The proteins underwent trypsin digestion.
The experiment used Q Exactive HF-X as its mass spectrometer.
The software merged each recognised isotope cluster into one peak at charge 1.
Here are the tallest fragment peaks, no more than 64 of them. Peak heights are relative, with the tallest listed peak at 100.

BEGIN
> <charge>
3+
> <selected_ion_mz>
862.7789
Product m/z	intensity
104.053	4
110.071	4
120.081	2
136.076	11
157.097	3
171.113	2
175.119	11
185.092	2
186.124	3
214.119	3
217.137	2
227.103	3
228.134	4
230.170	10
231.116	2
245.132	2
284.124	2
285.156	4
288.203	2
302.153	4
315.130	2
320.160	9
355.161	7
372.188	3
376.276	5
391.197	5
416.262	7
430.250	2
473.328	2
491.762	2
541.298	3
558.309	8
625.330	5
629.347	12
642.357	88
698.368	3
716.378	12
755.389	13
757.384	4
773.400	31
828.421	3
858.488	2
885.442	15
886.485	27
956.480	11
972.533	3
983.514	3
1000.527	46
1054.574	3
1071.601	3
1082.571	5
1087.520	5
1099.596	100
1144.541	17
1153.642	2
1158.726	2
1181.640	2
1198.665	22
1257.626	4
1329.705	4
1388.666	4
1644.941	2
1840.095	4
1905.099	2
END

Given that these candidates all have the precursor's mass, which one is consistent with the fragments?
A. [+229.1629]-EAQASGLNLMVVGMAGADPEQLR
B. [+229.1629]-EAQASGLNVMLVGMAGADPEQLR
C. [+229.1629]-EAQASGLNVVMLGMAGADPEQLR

The answer is C. Count the b and y ions that match: 17 for A, 18 for B and 22 for C.

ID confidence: near certain, 99%
Peaks accounted for: 175.119 = y1, 288.203 = y2, 416.262 = y3, 642.357 = y5, 757.384 = y6, 828.421 = y7, 885.442 = y8, 956.480 = y9, 1087.520 = y10, 1144.541 = y11, 1257.626 = y12, 1388.666 = y13, 430.250 = b2, 558.309 = b3, 629.347 = b4, 716.378 = b5, 773.400 = b6, 886.485 = b7, 1000.527 = b8, 1099.596 = b9, 1198.665 = b10, 1329.705 = b11, 625.330 = y5-17, 698.368 = b5-18, 755.389 = b6-18, 1082.571 = b9-17, 1181.640 = b10-17, 858.488 = a7, 972.533 = a8, 1071.601 = a9, 171.113 = internal GL, 186.124 = internal NV-28, 214.119 = internal NV, 217.137 = internal ML-28, 227.103 = internal PE, 228.134 = internal LN, 231.116 = internal VM, 245.132 = internal ML, 284.124 = internal ADP, 285.156 = internal GLN, 302.153 = internal MLG, 315.130 = internal AGAD, 355.161 = internal PEQ, 372.188 = internal SGLN, 104.053 = Imm-M, 230.170 = whole tag